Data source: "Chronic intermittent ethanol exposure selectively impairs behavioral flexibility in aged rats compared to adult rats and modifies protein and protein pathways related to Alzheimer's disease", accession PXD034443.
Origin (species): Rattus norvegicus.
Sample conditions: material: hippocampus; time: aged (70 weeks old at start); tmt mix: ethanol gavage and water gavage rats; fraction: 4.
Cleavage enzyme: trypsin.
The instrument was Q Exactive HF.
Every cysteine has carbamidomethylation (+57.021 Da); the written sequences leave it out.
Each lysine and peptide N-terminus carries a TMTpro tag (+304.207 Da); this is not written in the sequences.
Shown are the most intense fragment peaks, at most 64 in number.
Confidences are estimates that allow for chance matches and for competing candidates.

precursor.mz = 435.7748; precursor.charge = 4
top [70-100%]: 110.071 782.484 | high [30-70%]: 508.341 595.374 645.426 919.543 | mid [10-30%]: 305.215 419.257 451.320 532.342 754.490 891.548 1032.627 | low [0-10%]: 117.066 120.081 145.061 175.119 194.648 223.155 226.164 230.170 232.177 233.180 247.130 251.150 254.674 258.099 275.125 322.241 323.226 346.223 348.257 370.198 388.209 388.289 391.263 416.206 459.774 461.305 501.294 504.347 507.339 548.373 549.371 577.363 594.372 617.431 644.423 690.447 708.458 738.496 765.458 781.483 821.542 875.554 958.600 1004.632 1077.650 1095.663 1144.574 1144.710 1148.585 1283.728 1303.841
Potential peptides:
  NLLHHILSGK (high, 99%)
Theoretical neutral mass: 1739.0703 Da
Precursor mass error: -0.1 ppm
Intensity explained: 90%
Species: Rattus norvegicus
Residues whose order the peaks leave open: none
Peak labels:
b4: 782.484
Imm-H: 110.071
b5: 919.543
y3: 595.374
b3: 645.426
y2: 508.341
a5: 891.548
y1: 451.320
b2: 532.342
b1: 419.257
a4: 754.490
b6: 1032.627
intact tag: 305.215
a6: 1004.632
internal HH: 275.125
y1²⁺: 226.164
internal LH-CO: 223.155
y4: 708.458
internal LHH: 388.209
a2: 504.347
internal LH: 251.150
y5: 821.542
y3-H2O: 577.363
internal HH-CO: 247.130
internal SG: 145.061
a3: 617.431
internal SG-CO: 117.066
b4-NH3: 765.458
y2²⁺: 254.674
y7: 1095.663
y6: 958.600
internal LLHH: 501.294
y4-H2O: 690.447
a1: 391.263
y7-H2O: 1077.650